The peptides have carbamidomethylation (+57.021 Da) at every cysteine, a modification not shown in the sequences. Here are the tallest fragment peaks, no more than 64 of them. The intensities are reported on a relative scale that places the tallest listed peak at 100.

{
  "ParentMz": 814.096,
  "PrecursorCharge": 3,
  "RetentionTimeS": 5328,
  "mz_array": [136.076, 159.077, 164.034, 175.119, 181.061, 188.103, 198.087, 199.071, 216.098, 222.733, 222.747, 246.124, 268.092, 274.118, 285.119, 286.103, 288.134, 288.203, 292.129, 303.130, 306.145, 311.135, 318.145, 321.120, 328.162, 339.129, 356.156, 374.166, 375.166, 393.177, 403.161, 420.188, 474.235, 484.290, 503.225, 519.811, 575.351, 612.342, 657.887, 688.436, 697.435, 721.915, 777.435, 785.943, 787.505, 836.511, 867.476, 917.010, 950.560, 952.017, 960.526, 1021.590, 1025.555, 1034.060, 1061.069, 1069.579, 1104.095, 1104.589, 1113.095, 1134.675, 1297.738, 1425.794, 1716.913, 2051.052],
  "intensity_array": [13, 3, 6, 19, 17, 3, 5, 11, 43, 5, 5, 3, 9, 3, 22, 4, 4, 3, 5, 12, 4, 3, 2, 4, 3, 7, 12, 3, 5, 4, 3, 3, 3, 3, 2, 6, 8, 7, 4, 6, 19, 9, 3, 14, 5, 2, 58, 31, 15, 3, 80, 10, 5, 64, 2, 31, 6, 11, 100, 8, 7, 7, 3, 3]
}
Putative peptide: SQSAFSVYQQYLANRPVNVLR
Confidence in the match: firm, 99%
PTMs: none
Elemental formula: C109H170N32O32
Share of listed intensity explained: 87%
Protein's organism: Cajanus cajan
Neutral mass: 2439.266 Da
Order not shown by the fragments: S1-Q2, Y11-L12, N14-R15, P16-V19
Annotation: 136.076 is Imm-Y, 159.077 is SA internal, 175.119 is y1, 188.103 is a2, 198.087 is b2-H2O, 199.071 is b2-NH3, 216.098 is b2, 285.119 is b3-H2O, 286.103 is b3-NH3, 288.134 is SAF-H2O internal, 288.203 is y2, 292.129 is YQ internal, 303.130 is b3, 306.145 is SAF internal, 356.156 is b4-H2O, 374.166 is b4, 393.177 is SAFS internal, 420.188 is YQQ internal, 484.290 is y8 2+, 503.225 is b5-H2O, 519.811 is y9 2+, 657.887 is y11 2+, 697.435 is y6, 721.915 is y12 2+, 777.435 is y13-NH3 2+, 785.943 is y13 2+, 836.511 is y7-NH3, 867.476 is y14 2+, 917.010 is y15 2+, 950.560 is y8-NH3, 952.017 is y16-NH3 2+, 960.526 is y16 2+, 1021.590 is y9-NH3, 1025.555 is y17-NH3 2+, 1034.060 is y17 2+, 1061.069 is y18-NH3 2+, 1069.579 is y18 2+, 1104.095 is y19-H2O 2+, 1104.589 is y19-NH3 2+, 1113.095 is y19 2+, 1134.675 is y10-NH3, 1297.738 is y11-NH3, 1425.794 is y12-NH3, 1716.913 is y14-NH3

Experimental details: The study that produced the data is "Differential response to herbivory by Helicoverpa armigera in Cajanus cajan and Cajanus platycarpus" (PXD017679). Sample organism: Cajanus cajan. Conditions of this sample: material: leaf. The proteins were cleaved with trypsin. The instrument used was Q Exactive HF.